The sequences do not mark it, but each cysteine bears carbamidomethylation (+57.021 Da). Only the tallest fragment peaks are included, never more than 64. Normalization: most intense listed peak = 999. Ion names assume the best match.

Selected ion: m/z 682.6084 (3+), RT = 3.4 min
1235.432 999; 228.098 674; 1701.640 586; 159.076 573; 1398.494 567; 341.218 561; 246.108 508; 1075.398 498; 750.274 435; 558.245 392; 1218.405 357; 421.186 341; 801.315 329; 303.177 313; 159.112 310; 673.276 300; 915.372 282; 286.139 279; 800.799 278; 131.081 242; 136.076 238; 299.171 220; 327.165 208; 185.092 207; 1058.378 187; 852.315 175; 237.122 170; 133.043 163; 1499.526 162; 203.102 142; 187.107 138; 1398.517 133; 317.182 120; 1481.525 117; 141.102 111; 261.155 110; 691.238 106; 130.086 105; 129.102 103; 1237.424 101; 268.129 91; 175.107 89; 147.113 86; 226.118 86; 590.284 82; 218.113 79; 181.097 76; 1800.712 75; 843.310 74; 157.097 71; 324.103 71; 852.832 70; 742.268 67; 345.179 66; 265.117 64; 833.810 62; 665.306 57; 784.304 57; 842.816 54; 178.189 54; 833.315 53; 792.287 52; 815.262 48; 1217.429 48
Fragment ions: 147.11 = y1; 261.16 = y2; 131.08 = y2^2; 421.19 = y3; 558.25 = y4; 673.28 = y5; 915.37 = y7; 1075.40 = y8; 1235.43 = y9; 1398.49 = y10; 750.27 = y11^2; 800.80 = y12^2; 1701.64 = y13; 1800.71 = y14; 159.08 = b2; 246.11 = b3; 345.18 = b4; 129.10 = y1-H2O; 130.09 = y1-NH3; 784.30 = y6-NH3; 1058.38 = y8-NH3; 1217.43 = y9-H2O; 1218.41 = y9-NH3; 691.24 = y10-NH3^2; 1481.53 = y11-H2O; 792.29 = y12-NH3^2; 842.82 = y13-NH3^2; 228.10 = b3-H2O; 327.17 = b4-H2O; 218.11 = a3; 317.18 = a4; 159.11 = internal SV-CO; 175.11 = internal TT-CO; 185.09 = internal TT-H2O; 187.11 = internal SV; 203.10 = internal TT; 237.12 = internal TY-CO; 265.12 = internal TY; 324.10 = internal YC; 133.04 = imm C(cam); 136.08 = imm Y; 843.31 = y13-NH3^2+i
Shortlist:
1. TGSVTTTYCCNQDHCNK (99%)
Mods: only the fixed ones | Elemental formula: C79H124N26O32S3 | Calculated monoisotopic mass: 2044.8037 Da | Backbone bonds with an ion: 14 of 16 | Observed mass: 2044.803 Da | Residues the ladder does not order: T1-G2, N11-Q12

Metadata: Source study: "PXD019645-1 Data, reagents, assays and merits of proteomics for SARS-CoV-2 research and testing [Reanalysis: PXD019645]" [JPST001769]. Proteolysis was carried out with trypsin. What were the spectra measured on? Orbitrap Fusion Lumos.